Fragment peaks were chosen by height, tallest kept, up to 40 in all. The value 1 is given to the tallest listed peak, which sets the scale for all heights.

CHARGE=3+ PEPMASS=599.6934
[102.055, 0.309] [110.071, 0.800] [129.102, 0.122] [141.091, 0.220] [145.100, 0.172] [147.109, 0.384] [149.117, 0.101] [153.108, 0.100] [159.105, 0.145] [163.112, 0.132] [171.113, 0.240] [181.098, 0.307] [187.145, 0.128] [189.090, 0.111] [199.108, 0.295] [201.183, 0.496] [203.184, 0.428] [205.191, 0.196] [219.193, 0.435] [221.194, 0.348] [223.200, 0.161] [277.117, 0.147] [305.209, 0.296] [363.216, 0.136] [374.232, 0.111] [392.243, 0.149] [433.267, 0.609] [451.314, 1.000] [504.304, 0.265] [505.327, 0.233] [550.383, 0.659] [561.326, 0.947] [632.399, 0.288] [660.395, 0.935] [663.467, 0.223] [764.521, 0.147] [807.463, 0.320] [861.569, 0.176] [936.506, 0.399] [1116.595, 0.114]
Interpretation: [+304.2054]-QAGVFEPTIVK[+304.2054], probability 99%
Mods: an iTRAQ 8-plex tag on the N-terminus and an iTRAQ 8-plex tag on K11; Monoisotopic mass: 1796.0657 Da; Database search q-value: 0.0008; Protein's organism: Capra hircus; Neutral mass: 1796.058 Da; Residues whose order the peaks leave open: none
Peak annotations: E immonium 102.055, internal-PT-CO 171.113, internal-PT-H2O 181.098, internal-PT 199.108, internal-FE 277.117, tag ion 305.209, b1 433.267, y1 451.314, b2 504.304, y2 550.383, b3 561.326, a4 632.399, b4 660.395, y3 663.467, y4 764.521, b5 807.463, y5 861.569, b6 936.506, b8-H2O 1116.595

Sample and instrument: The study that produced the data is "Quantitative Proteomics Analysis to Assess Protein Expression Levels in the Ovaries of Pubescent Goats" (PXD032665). The origin of the sample is Capra hircus. Ovarian proteins extracted, trypsin digested, iTRAQ labelled and pooled; Easy-nLC 1200 C18 nano-LC (60 min gradient) coupled to Orbitrap Exploris 480, nano-ESI positive, data-dependent acquisition with HCD. Sample conditions: strain: Anhui white goat; material: ovary; itraq mix: prepubertal and pubertal ovaries. Enzymatic digestion was performed using trypsin.